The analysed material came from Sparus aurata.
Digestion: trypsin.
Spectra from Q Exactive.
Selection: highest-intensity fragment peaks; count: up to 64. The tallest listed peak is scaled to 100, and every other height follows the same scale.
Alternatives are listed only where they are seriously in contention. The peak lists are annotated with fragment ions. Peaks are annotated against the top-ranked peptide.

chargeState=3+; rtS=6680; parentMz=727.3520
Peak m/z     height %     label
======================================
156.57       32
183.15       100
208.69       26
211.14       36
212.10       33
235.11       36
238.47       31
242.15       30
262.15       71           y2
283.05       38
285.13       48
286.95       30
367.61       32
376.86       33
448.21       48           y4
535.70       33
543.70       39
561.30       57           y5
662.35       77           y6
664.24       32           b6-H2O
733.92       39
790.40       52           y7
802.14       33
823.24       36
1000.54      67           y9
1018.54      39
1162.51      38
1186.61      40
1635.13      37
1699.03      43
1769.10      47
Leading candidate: ESGYNMIHFTPLQTLGESR - good
Modified residues: none
Molecular formula: C95H146N26O31S
Monoisotopic mass: 2179.0368 Da
Mass error: -1.2 ppm
Intensity explained: 30%
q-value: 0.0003
Protein's organism: Sparus aurata
Neutral mass: 2179.034 Da
Stretches of unproven order: E1-T10, P11-L12, G16-E17, S18-R19